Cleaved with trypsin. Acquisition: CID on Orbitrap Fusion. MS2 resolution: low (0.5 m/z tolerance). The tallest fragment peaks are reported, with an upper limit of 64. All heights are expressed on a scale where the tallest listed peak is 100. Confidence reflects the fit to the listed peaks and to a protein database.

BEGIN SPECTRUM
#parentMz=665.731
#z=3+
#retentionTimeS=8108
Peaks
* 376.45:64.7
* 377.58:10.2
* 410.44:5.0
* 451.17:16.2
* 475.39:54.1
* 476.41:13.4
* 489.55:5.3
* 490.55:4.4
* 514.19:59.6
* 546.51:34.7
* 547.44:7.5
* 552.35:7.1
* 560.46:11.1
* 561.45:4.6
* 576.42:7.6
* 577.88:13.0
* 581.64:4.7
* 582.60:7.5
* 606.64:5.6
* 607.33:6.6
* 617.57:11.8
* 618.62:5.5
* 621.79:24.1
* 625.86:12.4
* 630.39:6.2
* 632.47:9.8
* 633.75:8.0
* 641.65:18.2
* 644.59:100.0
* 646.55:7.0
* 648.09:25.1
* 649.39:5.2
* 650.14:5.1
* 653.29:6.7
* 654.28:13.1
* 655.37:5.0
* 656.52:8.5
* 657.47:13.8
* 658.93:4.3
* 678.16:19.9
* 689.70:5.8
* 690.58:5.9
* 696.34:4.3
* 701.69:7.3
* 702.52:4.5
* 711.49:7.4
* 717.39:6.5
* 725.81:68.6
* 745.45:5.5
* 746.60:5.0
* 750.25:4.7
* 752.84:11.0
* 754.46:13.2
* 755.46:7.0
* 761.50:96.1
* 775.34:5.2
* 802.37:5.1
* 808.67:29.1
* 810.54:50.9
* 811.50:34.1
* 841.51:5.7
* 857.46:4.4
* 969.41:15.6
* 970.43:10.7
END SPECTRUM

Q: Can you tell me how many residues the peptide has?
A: Peptide length = 17 residues.

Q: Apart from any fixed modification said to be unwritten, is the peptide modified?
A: Yes, the following: a TMT 6/10/11-plex tag on K17.

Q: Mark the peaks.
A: [(376.45, "y1"), (377.58, "y1 13C"), (475.39, "y2"), (476.41, "y2 13C"), (514.19, "y8++"), (546.51, "y3"), (547.44, "y3 13C"), (577.88, "y9++"), (617.57, "y4"), (618.62, "y4 13C"), (621.79, "y10++"), (625.86, "b12++"), (641.65, "b6"), (678.16, "y11++"), (725.81, "b14++"), (745.45, "y5"), (754.46, "b7"), (755.46, "b7 13C"), (810.54, "b16++"), (841.51, "b8")]

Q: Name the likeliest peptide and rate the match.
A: LQVSNVLSQPLAQAAVK[TMT6plex], probability 0.99

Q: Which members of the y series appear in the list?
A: y1, y2, y3, y4, y5, y8, y9, y10 and y11.

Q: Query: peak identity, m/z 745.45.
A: m/z 745.45 represents y5, namely the last 5 residues (QAAVK), charge 1+.

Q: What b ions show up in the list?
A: b6, b7, b8, b12, b14 and b16.

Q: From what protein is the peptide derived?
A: Dolichyl-diphosphooligosaccharide--protein glycosyltransferase subunit 2 (Rpn2, Q9DBG6), residues 290 to 306.